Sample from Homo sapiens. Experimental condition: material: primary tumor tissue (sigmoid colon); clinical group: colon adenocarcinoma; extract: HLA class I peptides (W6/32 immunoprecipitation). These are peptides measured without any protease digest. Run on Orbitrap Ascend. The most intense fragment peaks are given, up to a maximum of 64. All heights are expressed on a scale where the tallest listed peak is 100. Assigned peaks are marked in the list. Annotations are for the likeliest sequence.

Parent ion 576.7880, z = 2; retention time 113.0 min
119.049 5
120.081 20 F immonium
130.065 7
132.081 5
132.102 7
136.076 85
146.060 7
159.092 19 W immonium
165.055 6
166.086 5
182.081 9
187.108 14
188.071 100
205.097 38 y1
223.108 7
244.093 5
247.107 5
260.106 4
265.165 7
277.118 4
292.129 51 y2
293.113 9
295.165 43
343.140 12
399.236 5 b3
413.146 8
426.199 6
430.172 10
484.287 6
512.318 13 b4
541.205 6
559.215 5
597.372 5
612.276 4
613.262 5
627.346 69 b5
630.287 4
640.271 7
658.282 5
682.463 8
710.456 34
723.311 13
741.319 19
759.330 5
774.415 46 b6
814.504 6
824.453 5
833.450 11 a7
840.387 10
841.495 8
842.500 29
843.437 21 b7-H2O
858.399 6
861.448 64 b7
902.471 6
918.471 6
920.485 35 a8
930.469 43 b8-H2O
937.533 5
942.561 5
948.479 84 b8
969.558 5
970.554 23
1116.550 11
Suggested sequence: RELLDFSSW
Certainty: 0.99
PTMs: none
Elemental formula: C53H77N13O16
Calculated mass: 1151.5611 Da
Precursor error: +0.3 ppm
Explained intensity: 45%
Bond coverage: 6 of 8
Source protein: Achaete-scute homolog 2 (ASCL2, Q99929)
Stretches of unproven order: R1-L3
Probably co-isolated: DVIRLIMQY (2+), giving y1 182.081, b4 484.287, b5 597.372, b6 710.456, b7 841.495, b8 969.558